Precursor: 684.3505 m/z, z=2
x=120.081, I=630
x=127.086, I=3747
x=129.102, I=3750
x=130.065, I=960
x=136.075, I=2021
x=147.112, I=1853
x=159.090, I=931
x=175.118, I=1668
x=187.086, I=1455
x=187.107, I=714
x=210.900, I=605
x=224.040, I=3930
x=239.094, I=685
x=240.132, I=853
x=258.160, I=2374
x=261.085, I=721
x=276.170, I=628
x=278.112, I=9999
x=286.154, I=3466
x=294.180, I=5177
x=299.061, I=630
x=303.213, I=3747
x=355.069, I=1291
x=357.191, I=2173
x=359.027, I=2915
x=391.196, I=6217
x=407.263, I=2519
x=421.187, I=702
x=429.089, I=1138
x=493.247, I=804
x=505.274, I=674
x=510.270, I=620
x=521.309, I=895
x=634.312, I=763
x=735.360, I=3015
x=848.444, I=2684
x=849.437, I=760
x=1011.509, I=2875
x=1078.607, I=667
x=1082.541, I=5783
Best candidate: VWAYLTESDKR - 0.99
PTMs: none
Monoisotopic mass: 1366.6881 Da
Bonds covered: 8 of 10
Interpreted peaks: y1 175.12, y2 303.21, y4 505.27, y5 634.31, y6 735.36, y7 848.44, y8 1011.51, y9 1082.54, b2 286.15, b3 357.19, a2 258.16, internal WAY 421.19, immonium Y 136.08, immonium W 159.09

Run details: Digestion enzyme: trypsin. What were the spectra measured on? Q Exactive HF.